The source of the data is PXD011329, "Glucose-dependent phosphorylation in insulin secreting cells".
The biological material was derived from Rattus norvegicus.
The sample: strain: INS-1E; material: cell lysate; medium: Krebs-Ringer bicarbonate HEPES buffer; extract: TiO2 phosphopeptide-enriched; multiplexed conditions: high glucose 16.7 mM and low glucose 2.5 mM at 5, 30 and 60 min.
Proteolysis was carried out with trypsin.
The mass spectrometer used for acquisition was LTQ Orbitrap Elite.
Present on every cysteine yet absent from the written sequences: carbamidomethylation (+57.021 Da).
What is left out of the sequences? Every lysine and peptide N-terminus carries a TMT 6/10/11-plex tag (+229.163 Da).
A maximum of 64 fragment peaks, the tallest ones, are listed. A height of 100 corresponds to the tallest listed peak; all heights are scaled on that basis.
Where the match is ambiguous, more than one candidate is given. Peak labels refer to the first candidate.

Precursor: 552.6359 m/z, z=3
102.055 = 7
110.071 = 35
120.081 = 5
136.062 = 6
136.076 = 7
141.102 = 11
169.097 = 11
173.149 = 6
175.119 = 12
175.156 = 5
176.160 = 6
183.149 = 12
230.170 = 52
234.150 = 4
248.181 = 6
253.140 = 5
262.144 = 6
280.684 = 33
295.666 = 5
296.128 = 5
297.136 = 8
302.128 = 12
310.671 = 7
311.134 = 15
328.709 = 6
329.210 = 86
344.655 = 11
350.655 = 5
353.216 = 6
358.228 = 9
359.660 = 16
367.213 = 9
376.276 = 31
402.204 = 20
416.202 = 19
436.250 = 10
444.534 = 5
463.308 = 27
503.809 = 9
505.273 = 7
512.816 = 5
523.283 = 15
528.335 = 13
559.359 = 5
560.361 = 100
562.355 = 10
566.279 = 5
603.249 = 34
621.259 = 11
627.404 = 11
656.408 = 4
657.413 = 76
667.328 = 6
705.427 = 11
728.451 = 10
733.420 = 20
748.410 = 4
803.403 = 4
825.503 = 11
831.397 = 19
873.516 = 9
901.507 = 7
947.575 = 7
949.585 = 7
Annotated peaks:
* 110.071 = immonium H
* 141.102 = int(PA-CO)
* 169.097 = int(PA)
* 230.170 = cleaved tag
* 262.144 = b3-H3PO4++
* 280.684 = y3++
* 302.128 = b3-H2O++
* 310.671 = b4-H3PO4++
* 311.134 = b3++
* 329.210 = y4++
* 350.655 = b4-H2O++
* 359.660 = b4++
* 367.213 = b5-H3PO4++
* 376.276 = y1
* 416.202 = b5++
* 436.250 = b2-H3PO4
* 463.308 = y2
* 523.283 = b3-H3PO4
* 560.361 = y3
* 603.249 = b3-H2O
* 621.259 = b3
* 657.413 = y4
* 728.451 = y5
* 733.420 = b5-H3PO4
* 803.403 = a5
* 825.503 = y6
* 831.397 = b5
* 901.507 = b7-H3PO4
Proposed peptide: S[Phospho]HSPLPAPPSK
Probability: 95%
Modifications: phosphorylation on S1
Formula: C66[13C]8H121N16[15N]2O22P
Theoretical neutral mass: 1654.8850 Da
Error: +0.6 ppm
Explained intensity: 72%
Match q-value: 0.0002
Observed mass: 1654.886 Da
Residues the ladder does not order: S1-S3